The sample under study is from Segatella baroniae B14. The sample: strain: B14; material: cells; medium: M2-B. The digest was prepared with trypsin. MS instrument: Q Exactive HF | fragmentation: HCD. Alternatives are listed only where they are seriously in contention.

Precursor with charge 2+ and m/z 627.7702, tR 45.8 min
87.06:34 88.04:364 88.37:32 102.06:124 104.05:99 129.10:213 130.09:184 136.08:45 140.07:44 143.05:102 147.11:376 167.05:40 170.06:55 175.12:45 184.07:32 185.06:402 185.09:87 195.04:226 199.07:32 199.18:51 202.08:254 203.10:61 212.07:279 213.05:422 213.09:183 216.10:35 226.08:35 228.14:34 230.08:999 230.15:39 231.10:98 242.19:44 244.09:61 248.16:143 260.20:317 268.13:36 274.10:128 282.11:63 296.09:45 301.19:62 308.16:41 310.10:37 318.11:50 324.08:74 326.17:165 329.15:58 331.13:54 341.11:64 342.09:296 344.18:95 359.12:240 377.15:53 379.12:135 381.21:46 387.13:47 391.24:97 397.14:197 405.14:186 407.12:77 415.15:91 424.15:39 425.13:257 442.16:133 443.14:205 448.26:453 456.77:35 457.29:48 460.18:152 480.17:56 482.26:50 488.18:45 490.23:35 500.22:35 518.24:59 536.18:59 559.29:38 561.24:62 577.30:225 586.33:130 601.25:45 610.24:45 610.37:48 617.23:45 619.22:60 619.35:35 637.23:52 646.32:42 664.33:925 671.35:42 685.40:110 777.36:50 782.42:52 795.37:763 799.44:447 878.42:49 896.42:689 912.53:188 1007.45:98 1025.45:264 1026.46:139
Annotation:
- y1 +K, 147.11
- y2 +I, 260.20
- y3 +M, 391.24
- y4 +G, 448.26
- y5 +E, 577.30
- y6 +S, 664.33
- y7 +M, 795.37
- y8 +T, 896.42
- b2 +DN, 230.08
- b3 +E, 359.12
- y1-18, 129.10
- y1-17, 130.09
- y2-18, 242.19
- y5-18, 559.29
- y6-18, 646.32
- y7-18, 777.36
- y8-18, 878.42
- y9-18, 1007.45
- b2-18, 212.07
- b2-17, 213.05
- b3-18, 341.11
- b3-17, 342.09
- b4-18, 442.16
- b4-17, 443.14
- a1, 88.04
- a2, 202.08
- a3, 331.13
- int NE-28, 216.10
- int NE-18, 226.08
- int NE, 244.09
- int SEG, 274.10
- int EGM, 318.11
- int MSEG, 405.14
- imm(N), 87.06
- imm(E), 102.06
- imm(M), 104.05
Call: DNETMSEGMIK, probability 0.99
Mods: none
Calculated mass: 1253.5268 Da
Precursor mass error: -0.8 ppm
Backbone bonds with an ion: 9 of 10
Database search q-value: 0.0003
Protein match: Putative nitroreductase family protein (PBR_1659, D8DVQ1)
Position in protein: 227-237
Neutral mass: 1253.526 Da
Residues whose order the peaks leave open: D1-N2